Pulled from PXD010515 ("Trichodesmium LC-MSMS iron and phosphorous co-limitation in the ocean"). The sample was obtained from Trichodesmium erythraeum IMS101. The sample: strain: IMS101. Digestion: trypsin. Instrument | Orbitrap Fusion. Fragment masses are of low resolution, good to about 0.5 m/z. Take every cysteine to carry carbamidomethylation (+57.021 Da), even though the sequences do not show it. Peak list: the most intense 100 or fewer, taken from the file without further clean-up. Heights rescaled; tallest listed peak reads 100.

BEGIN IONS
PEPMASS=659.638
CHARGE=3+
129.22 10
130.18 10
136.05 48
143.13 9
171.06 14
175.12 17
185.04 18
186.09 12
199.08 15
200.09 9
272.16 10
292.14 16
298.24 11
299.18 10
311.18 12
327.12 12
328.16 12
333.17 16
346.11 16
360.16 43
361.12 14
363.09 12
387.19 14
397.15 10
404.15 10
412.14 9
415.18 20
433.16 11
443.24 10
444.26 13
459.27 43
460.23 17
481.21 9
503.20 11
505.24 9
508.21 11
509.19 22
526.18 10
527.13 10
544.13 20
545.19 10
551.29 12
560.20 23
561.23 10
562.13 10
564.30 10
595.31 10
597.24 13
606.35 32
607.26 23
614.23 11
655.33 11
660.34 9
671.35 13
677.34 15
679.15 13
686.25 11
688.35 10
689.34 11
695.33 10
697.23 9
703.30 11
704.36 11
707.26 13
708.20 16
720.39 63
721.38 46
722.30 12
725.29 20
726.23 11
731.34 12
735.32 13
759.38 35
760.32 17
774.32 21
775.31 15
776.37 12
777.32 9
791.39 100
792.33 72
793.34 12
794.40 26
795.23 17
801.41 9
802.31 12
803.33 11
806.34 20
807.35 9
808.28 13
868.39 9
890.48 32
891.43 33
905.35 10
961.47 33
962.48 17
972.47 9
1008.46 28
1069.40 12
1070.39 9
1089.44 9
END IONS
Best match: ESSEEYYQAVANFVANR
How sure: 0.98
Modified residues: none
Formula: C86H125N23O31
Matched intensity: 35%
Backbone bonds with an ion: 11 of 16
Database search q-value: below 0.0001
Protein's organism: Trichodesmium erythraeum
Neutral mass: 1975.892 Da
Residues the ladder does not order: E1-E4, Y7-Q8, A15-N16
Annotated peaks: 175.12: y1, 360.16: y3, 459.27: y4, 606.35: y5, 720.39: y6, 791.39: y7, 890.48: y8, 961.47: y9, 481.21: y9 2+, 433.16: b4, 562.13: b5, 725.29: b6, 686.25: b12 2+, 272.16: y2-NH3, 199.08: b2-H2O, 415.18: b4-H2O, 707.26: b6-H2O, 544.13: b9 2+ or b5-H2O, 136.05: Imm-Y, 361.12: y3 isotope, 460.23: y4 isotope, 726.23: b6 isotope, 962.48: y9 isotope